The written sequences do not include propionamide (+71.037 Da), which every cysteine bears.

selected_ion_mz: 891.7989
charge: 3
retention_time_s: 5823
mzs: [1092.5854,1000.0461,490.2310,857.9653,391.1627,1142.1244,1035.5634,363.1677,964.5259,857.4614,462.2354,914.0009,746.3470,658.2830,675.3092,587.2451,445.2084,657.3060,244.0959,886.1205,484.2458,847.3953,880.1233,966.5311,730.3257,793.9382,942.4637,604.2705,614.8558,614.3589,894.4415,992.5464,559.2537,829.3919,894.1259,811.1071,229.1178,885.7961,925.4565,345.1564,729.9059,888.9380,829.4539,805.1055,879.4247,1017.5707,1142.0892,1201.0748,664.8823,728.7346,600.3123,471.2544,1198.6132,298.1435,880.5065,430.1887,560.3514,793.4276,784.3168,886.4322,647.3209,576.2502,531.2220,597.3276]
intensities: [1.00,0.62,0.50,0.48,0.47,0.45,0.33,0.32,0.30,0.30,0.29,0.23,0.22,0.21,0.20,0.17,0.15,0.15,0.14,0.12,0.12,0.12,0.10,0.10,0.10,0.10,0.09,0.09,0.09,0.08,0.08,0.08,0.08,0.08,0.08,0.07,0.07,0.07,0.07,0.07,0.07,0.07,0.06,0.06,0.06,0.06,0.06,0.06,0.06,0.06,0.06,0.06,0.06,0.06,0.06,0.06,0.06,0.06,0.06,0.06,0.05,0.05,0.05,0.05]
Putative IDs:
1. N[+0.9840]GAFVNAATLGAQETPLHLVALYSSK: 0.98
Modifications: deamidation on N1
Elemental formula: C120H189N31O38
Calculated mass: 2672.3810 Da
Explained intensity: 78%
Source protein: Rabankyrin-5 (ANKFY1, Q9P2R3)
Protein positions: 311-336
Observed mass: 2672.375 Da
Residues the ladder does not order: N1-A3, G11-A12, Q13-E14, P16-L17, L19-A21, Y23-K26
Peaks accounted for: 244.0959 b3, 363.1677 a4, 391.1627 b4, 462.2354 a5, 484.2458 y4, 490.2310 b5, 560.3514 PLHLV internal, 587.2451 b6-NH3, 597.3276 y5, 604.2705 b6, 614.3589 y11++, 614.8558 y11++ M+1, 657.3060 b7-H2O, 658.2830 b7-NH3, 664.8823 y12++, 675.3092 b7, 746.3470 b8, 793.4276 y14++, 829.3919 b9-H2O, 847.3953 b9, 857.4614 y16++, 857.9653 y16++ M+1, 880.5065 y8, 885.7961 precursor-H2O+++, 886.1205 precursor-NH3+++, 888.9380 b18-NH3++, 914.0009 y17++, 942.4637 b10-H2O, 964.5259 y18++, 1000.0461 y19++, 1017.5707 y9, 1035.5634 y20++, 1092.5854 y21++, 1142.1244 y22++

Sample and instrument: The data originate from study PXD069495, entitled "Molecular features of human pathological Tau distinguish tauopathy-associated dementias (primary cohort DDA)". Organism: Homo sapiens. Experimental condition: material: cerebral cortex; clinical group: chronic traumatic encephalopathy; extract: sarkosyl-insoluble fraction. Proteins were proteolysed with trypsin. Measured on timsTOF Pro.